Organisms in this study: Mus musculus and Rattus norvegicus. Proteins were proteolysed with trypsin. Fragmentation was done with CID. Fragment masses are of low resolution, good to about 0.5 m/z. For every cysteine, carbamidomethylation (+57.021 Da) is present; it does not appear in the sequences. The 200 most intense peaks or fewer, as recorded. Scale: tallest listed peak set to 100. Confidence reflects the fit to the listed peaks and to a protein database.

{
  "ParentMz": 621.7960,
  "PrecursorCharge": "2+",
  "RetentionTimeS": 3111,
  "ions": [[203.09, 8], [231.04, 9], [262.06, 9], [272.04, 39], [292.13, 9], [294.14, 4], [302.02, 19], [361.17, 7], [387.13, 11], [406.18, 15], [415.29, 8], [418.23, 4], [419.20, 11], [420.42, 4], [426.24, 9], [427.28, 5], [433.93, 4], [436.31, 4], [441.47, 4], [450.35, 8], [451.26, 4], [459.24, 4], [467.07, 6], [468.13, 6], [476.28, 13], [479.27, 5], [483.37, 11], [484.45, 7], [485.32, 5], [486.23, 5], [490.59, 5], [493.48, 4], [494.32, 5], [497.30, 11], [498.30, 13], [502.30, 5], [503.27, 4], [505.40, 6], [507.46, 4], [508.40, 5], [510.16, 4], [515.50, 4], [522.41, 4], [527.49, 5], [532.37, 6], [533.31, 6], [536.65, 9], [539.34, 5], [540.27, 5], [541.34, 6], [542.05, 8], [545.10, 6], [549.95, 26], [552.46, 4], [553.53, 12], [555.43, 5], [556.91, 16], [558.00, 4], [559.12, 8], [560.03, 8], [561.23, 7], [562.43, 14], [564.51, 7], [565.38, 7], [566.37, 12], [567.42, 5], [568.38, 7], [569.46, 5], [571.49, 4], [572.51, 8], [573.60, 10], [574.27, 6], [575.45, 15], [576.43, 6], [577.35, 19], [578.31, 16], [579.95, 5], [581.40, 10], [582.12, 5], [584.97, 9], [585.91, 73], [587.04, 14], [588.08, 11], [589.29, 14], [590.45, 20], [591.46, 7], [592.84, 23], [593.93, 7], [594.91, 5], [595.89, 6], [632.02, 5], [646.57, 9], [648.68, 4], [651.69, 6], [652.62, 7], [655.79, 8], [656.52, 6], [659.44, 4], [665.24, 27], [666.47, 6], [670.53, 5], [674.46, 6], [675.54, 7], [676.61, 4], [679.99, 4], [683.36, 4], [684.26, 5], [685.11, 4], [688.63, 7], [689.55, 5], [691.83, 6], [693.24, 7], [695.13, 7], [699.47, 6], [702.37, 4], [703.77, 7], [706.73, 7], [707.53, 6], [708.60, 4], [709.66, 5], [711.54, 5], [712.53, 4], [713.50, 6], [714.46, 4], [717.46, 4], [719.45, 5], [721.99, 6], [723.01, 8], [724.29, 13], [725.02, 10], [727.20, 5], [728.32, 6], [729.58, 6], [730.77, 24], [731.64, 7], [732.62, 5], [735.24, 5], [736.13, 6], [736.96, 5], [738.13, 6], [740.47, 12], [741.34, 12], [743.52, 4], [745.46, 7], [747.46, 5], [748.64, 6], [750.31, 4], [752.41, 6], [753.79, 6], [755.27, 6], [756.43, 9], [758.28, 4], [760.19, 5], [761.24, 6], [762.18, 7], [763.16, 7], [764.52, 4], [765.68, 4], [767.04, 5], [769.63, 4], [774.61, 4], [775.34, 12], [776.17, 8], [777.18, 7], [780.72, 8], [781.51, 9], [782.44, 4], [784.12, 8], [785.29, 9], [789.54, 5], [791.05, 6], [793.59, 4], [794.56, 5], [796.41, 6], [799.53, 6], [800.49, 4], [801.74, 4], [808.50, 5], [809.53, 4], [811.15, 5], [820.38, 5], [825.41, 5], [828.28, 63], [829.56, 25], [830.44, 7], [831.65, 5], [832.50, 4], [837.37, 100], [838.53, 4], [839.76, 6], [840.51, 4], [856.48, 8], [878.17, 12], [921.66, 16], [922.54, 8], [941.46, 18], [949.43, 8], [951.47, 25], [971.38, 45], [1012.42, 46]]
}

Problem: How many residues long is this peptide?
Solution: The peptide has 10 residues.

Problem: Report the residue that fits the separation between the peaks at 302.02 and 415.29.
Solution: The step is 113.27; leucine or isoleucine (L/I) has residue mass 113.08 and matches it.

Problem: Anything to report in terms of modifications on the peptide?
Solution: None to report.

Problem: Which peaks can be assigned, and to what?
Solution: 231.04 [b2+]; 272.04 [y2+]; 302.02 [b3+]; 387.13 [y3+]; 415.29 [b4+]; 665.24 [y5+]; 693.24 [b6+]; 828.28 [y6+]; 941.46 [y7+]; 971.38 [b8+]; 1012.42 [y8+]

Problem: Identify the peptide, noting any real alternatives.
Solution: MVALYDYDPR
Conf.: 0.99

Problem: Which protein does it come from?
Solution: RIMS-binding protein 2 (Rimbp2, Q80U40, Mus musculus), residues 977 to 986 (not unique: other genes encoding it, 1).

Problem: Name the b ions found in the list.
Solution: b2, b3, b4, b6 and b8.

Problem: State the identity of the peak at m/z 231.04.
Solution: For m/z 231.04, the assignment is b2+: the first 2 residues (MV), charge 1+.

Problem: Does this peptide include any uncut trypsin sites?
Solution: No.